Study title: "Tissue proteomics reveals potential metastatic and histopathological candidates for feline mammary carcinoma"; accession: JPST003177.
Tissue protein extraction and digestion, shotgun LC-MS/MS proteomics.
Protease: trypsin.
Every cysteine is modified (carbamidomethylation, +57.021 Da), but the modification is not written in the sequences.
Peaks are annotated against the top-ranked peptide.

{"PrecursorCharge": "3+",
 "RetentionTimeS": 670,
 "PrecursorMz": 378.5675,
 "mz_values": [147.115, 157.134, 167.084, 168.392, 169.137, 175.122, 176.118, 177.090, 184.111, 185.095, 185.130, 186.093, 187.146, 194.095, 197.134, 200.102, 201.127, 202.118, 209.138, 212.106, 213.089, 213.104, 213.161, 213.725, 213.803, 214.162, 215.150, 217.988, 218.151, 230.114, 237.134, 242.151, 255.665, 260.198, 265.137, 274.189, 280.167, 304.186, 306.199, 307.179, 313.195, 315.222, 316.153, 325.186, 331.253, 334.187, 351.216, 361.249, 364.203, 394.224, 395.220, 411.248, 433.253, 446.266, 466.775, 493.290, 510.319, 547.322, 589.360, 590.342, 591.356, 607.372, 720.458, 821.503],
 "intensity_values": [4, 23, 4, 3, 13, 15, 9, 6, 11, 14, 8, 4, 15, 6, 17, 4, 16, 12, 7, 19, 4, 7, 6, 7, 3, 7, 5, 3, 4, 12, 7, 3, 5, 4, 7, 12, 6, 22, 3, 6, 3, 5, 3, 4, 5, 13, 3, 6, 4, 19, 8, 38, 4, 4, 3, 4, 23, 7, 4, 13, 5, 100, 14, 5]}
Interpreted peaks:
y1+: 175.122
y2+: 274.189
y3+: 411.248
y4+: 510.319
y4++: 255.665
y5+: 607.372
y5++: 304.186
y6+: 720.458
y7+: 821.503
b2+: 185.130
b3+: 313.195
y3-NH3+: 394.224
y4-NH3+: 493.290
y5-NH3+: 590.342
y8-NH3++: 466.775
a2+: 157.134
int QT-H2O: 212.106
int QT: 230.114
int VH: 237.134
int LQ: 242.151
Call: ALQTLPVHVR
Confidence: secure
PTMs: none | Formula: C51H88N16O13 | Error: +7.9 ppm | Matched intensity: 54% | Backbone bonds with an ion: 8 of 9 | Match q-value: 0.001 | Stretches of unproven order: A1-L2